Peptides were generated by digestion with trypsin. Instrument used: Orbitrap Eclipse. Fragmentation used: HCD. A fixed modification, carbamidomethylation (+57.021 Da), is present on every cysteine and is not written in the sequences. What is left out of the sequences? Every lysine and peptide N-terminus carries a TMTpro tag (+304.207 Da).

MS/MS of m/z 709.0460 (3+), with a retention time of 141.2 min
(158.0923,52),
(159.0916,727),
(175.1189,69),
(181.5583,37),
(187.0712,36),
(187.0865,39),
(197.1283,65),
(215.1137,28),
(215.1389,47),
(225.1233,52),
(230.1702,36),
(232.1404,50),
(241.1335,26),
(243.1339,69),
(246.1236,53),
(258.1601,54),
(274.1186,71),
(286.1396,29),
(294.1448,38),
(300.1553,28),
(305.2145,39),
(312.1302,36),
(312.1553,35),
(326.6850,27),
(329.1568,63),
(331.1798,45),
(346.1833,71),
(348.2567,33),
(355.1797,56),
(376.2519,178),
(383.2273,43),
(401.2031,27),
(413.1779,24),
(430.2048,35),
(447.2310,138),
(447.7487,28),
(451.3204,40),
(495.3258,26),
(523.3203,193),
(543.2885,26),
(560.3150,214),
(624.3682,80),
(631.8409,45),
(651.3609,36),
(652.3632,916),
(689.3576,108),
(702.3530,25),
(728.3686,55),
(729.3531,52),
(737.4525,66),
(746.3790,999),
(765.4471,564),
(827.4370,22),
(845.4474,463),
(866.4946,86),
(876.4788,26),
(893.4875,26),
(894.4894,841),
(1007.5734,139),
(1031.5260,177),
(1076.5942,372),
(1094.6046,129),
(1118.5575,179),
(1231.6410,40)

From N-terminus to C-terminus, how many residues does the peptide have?
It contains 16 residues.

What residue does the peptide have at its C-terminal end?
R, that is, arginine.

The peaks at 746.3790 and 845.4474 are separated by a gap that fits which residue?
The residue matching the gap of 99.0684 is valine (V), residue mass 99.0684.

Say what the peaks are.
158.09 → y1-17
159.09 → imm W
175.12 → y1
187.07 → int GE
197.13 → int LT-18
215.11 → y2-17
215.14 → int LT
225.12 → int EL-18
232.14 → y2
243.13 → int EL
246.12 → int SW-28
274.12 → int SW
286.14 → int VGE
300.16 → int GEL
305.21 → intact tag
329.16 → y3-17
346.18 → y3
348.26 → a1
376.25 → b1
401.20 → int GELT
430.20 → y4-17
447.23 → y4
495.33 → a2
523.32 → b2
543.29 → y5-17
560.32 → y5
624.37 → a3
652.36 → b3
689.36 → y6
728.37 → y7-18
729.35 → y7-17
737.45 → a4
746.38 → y7
765.45 → b4
827.44 → y8-18
845.45 → y8
866.49 → a5
876.48 → b5-18
894.49 → b5
1007.57 → b6
1031.53 → y9
1076.59 → b7-18
1094.60 → b7
1118.56 → y10
1231.64 → y11

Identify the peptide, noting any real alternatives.
AFELELSWVGELTNGR
Chance of being right: 0.99

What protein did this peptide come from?
Proteasome subunit alpha type-3 (PSMA3, P25788), residues 209 to 224.

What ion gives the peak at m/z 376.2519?
The m/z 376.2519 peak is b1, meaning the first residue (A), charge 1+.

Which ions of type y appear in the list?
y1, y2, y3, y4, y5, y6, y7, y8, y9, y10 and y11.